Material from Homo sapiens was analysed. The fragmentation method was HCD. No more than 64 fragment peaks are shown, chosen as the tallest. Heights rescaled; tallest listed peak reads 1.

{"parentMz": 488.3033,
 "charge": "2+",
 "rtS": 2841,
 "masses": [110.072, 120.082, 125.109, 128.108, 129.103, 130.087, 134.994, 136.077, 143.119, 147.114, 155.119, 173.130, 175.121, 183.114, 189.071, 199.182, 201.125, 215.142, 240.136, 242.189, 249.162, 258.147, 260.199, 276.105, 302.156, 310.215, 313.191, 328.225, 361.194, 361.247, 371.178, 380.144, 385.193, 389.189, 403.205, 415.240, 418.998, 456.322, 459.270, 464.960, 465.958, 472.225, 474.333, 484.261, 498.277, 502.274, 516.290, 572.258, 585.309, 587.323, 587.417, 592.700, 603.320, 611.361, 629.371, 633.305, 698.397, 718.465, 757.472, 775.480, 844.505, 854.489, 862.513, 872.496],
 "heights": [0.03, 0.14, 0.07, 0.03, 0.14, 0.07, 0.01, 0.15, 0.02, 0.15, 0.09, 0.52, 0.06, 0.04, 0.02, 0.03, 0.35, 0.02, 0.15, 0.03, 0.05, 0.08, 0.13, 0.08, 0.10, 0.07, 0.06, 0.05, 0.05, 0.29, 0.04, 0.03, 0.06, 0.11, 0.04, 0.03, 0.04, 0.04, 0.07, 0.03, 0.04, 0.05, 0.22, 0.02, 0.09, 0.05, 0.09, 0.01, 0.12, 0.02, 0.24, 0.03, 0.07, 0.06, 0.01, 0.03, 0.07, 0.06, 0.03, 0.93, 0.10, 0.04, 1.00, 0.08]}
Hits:
1) LSGMILTLK (firm)
Mods: none
Monoisotopic mass: 974.5834 Da
Organism: Homo sapiens
Observed mass: 974.592 Da
Fragment assignments:
129.103,y1-H2O
130.087,y1-NH3
147.114,y1
173.130,a2
183.114,b2-H2O
189.071,int(GM)
201.125,b2
215.142,int(LT)
240.136,b3-H2O
242.189,y2-H2O
258.147,b3
260.199,y2
276.105,int(SGM)
302.156,int(GMI)
310.215,int(ILT-H2O)
328.225,int(ILT)
361.194,a4
361.247,y3
371.178,b4-H2O
389.189,b4
415.240,int(GMIL)
456.322,y4-H2O
459.270,int(MILT)
474.333,y4
484.261,b5-H2O
502.274,b5
587.417,y5
698.397,b7-H2O
718.465,y6
757.472,y7-H2O
775.480,y7
844.505,y8-H2O
862.513,y8